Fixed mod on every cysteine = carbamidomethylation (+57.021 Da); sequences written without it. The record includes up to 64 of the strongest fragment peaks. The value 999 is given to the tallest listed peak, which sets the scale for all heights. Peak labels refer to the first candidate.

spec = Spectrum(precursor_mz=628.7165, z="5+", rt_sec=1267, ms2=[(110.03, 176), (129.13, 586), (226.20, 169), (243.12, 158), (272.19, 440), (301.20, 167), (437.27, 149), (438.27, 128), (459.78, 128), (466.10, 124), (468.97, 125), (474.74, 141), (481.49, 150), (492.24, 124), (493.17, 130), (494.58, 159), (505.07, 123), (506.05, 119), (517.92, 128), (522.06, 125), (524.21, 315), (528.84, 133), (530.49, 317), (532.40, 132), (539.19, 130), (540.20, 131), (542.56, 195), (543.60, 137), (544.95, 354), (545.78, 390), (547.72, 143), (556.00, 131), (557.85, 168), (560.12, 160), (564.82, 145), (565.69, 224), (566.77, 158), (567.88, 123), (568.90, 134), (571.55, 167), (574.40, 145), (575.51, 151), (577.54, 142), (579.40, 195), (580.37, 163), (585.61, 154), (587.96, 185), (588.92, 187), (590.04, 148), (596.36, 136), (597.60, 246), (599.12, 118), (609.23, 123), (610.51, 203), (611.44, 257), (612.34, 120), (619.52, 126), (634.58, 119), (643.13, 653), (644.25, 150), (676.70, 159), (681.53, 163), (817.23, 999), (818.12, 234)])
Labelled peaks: y2 +PR 272.19, y10++ 530.49, y12++ +PK 643.13, y16++ 817.23, b3 +GGK 243.12, imm H 110.03
Best candidate: GGKMPGGPKPGGGPGM[+15.9949]GAPGGHPKPPHRGGGEPR, tentative; GGKM[+15.9949]PGGPKPGGGPGMGAPGGHPKPPHRGGGEPR, tentative
These differ only in where the modification sits.
Source protein: Splicing factor, proline- and glutamine-rich (Sfpq, Q8VIJ6) | Protein's organism: Mus musculus | Neutral mass: 3138.546 Da

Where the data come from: The analysed material came from Mus musculus. For digestion, trypsin was used. Fragment tolerance: 0.5 m/z.